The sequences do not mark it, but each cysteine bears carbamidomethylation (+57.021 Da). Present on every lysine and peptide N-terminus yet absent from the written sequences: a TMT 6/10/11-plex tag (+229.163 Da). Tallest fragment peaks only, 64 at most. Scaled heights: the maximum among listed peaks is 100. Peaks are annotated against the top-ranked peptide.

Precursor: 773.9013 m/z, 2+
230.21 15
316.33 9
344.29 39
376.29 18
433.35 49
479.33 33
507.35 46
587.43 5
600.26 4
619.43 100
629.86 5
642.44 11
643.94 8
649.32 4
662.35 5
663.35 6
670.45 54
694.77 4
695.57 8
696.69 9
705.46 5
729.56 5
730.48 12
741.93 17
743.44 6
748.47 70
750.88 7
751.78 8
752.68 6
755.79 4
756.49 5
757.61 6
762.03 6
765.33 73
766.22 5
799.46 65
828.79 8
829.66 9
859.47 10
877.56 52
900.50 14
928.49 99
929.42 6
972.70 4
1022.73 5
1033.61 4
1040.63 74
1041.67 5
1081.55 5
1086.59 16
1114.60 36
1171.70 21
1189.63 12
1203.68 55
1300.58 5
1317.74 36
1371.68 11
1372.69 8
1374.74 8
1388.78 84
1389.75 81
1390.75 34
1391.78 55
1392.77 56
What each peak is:
  376.29 y1 +K
  433.35 y2 +G
  619.43 y3 +W
  748.47 y4 +Q(deam)
  877.56 y5 +E
  1040.63 y6 +Y
  1203.68 y7 +Y
  344.29 b1 +N
  507.35 b2 +Y
  670.45 b3 +Y
  799.46 b4 +E
  928.49 b5 +Q(deam)
  1114.60 b6 +W
  1171.70 b7 +G
  730.48 y4-H2O
  859.47 y5-H2O
  1022.73 y6-H2O
  316.33 a1
  479.33 a2
  642.44 a3
  900.50 a5
  1086.59 a6
  765.33 p-H2O++
  929.42 b5 M+1
  1041.67 y6 M+1
Interpretation: NYYEQ(deam)WGK - 0.99
Modifications: deamidation on Q5
Calculated mass: 1545.7869 Da
Precursor error: +0.7 ppm
Share of listed intensity explained: 63%
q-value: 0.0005
Taxon: Homo sapiens
Observed mass: 1545.788 Da

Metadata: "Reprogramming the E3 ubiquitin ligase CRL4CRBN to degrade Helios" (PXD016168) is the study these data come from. This sample is of Homo sapiens origin. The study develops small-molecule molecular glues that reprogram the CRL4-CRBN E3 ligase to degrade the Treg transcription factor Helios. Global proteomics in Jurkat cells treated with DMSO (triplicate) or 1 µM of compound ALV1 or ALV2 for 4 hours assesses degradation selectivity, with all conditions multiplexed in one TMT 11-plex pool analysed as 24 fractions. Conditions of this sample: run type: fraction series; strain: Jurkat; material: cells; health: T-cell acute lymphoblastic leukemia cell line; time: 4 hours; tmt channels: vehicle (DMSO) x3, ALV1 1 µM, ALV2 1 µM; fraction: 14. Digestion of the proteins employed trypsin. Measured on Orbitrap Fusion Lumos (CID). Fragment masses are of low resolution, good to about 0.5 m/z.